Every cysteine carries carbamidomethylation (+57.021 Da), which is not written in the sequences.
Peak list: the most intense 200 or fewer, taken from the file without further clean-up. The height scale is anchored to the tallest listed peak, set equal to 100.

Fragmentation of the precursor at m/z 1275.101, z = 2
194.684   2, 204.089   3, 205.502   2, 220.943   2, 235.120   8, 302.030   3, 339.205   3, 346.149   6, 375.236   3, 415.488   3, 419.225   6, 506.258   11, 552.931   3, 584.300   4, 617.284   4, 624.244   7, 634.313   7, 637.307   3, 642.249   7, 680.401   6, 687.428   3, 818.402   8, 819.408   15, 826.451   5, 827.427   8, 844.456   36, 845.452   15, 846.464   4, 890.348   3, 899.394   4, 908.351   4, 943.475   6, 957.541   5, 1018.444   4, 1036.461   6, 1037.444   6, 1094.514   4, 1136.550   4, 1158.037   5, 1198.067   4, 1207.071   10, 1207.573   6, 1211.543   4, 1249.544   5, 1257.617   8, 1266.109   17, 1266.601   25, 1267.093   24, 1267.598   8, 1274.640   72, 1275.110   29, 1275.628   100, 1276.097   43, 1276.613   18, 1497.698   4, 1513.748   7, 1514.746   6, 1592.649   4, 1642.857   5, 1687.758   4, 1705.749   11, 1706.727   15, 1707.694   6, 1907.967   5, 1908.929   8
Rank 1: HPEYDHEKPDQSEIPLQSGTNK
Match confidence: very likely
Formula: C109H165N31O40
Matched intensity: 39%
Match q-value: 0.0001
Measured neutral mass: 2548.187 Da
Fragment ions: 235.120 (b2), 339.205 (int(PLQ)), 346.149 (b3-H2O), 419.225 (y4), 506.258 (y5), 617.284 (y6-NH3), 624.244 (b5-H2O), 634.313 (y6), 642.249 (b5), 826.451 (y8-H2O), 827.427 (y8-NH3), 844.456 (y8), 845.452 (y8 isotope), 890.348 (b7-H2O), 908.351 (b7), 957.541 (y9), 1018.444 (b8-H2O), 1036.461 (b8), 1094.514 (b19 2+), 1158.037 (y20 2+), 1198.067 (y21-NH3 2+), 1266.109 (precursor-H2O 2+), 1266.601 (precursor-H2O 2+ isotope), 1267.093 (precursor-H2O 2+ 2nd isotope), 1267.598 (precursor-H2O 2+ 3rd isotope), 1513.748 (y14), 1514.746 (y14 isotope), 1592.649 (b13), 1687.758 (b14-H2O), 1705.749 (b14), 1907.967 (y17)

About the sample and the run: Apparently 1 µg total protein injected on a Q Exactive with a 12 cm column at room temperature; acetic acid may have been used in extraction. Proteolytic enzyme: trypsin. The data were collected using HCD fragmentation.